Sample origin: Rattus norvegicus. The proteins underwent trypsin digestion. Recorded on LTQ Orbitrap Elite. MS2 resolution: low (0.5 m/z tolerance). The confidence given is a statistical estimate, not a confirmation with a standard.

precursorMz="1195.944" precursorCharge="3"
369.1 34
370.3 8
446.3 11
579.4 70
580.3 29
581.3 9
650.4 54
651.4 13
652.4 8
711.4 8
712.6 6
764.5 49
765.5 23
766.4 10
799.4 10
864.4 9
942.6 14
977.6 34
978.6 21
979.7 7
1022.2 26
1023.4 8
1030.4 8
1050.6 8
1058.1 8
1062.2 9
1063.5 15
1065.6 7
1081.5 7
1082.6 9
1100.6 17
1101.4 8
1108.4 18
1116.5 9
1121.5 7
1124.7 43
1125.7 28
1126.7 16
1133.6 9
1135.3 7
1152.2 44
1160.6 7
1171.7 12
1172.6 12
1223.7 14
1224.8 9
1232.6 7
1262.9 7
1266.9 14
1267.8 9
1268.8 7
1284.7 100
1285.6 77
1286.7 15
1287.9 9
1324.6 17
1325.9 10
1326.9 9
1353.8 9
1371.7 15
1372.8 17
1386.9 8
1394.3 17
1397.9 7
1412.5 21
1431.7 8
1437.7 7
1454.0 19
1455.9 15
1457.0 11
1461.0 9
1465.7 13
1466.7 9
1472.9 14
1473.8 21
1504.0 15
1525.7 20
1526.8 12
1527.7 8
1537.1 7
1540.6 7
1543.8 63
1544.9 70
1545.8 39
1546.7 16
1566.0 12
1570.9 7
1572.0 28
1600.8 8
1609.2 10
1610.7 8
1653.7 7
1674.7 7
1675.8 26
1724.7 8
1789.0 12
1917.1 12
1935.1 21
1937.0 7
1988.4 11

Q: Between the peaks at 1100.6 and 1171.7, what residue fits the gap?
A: Gap of 71.1 observed, consistent with residue mass 71.0 for alanine (A).

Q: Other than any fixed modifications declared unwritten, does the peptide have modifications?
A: Yes, this peptide carries oxidation on M22.

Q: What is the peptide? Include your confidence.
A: GFQLPPASGSSAAISTAPFQAM[+15.9949]QTVFNVNAPLPPR (99%)

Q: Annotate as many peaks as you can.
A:
y3+ 369.1
y3+ iso1 370.3
b4+ 446.3
y5+ 579.4
y5+ iso1 580.3
y6+ 650.4
y6+ iso1 651.4
b7+ 711.4
y7+ 764.5
y7+ iso1 765.5
b10+ 942.6
y9+ 977.6
y9+ iso1 978.6
y18++ 1022.2
b12-H2O+ 1082.6
b12+ 1100.6
y20++ 1108.4
y10+ 1124.7
y10+ iso1 1125.7
b13+ 1171.7
y11+ 1223.7
y11+ iso1 1224.8
b14+ 1284.7
b14+ iso1 1285.6
y12+ 1324.6
b15+ 1371.7
b16+ 1472.9
y29++ 1473.8
b17+ 1543.8
b17+ iso1 1544.9
y31++ 1570.9
b32++ 1609.2

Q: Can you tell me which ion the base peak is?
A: m/z 1284.7 represents b14+, namely the first 14 residues (GFQLPPASGSSAAI), charge 1+.

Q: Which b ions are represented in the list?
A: b4, b7, b10, b12, b13, b14, b15, b16, b17 and b32.

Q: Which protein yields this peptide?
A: Caprin family member 2 (Caprin2, A0ABK0M449), residues 734 to 768.